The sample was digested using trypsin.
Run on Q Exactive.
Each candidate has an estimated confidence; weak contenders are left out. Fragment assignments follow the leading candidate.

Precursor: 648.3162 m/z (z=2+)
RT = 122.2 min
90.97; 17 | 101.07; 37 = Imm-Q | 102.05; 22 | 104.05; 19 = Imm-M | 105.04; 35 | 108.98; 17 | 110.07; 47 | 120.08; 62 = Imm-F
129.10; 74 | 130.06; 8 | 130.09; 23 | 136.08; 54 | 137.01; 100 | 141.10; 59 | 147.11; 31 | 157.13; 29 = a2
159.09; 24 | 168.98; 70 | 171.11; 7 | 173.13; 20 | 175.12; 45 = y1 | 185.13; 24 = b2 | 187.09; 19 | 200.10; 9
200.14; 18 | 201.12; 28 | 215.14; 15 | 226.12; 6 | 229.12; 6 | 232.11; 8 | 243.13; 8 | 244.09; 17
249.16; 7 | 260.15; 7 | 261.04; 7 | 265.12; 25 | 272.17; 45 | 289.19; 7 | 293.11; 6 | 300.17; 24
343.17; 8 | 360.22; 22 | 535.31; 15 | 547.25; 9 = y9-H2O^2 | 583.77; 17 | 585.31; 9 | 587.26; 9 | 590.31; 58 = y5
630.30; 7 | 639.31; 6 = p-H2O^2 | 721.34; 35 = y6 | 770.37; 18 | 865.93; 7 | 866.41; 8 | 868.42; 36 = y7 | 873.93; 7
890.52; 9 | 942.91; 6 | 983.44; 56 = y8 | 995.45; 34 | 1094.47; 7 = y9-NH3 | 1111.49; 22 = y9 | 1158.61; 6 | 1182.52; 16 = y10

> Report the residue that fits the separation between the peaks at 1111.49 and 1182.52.
Peak-to-peak difference 71.03; matches alanine (A), residue mass 71.04.

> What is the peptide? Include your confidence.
{"LAQDFMAQCLR": "99%"}

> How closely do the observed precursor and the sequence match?
That is an error of +1.3 ppm, since the calculated m/z is 648.3154.

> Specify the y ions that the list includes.
y1, y5, y6, y7, y8, y9 and y10.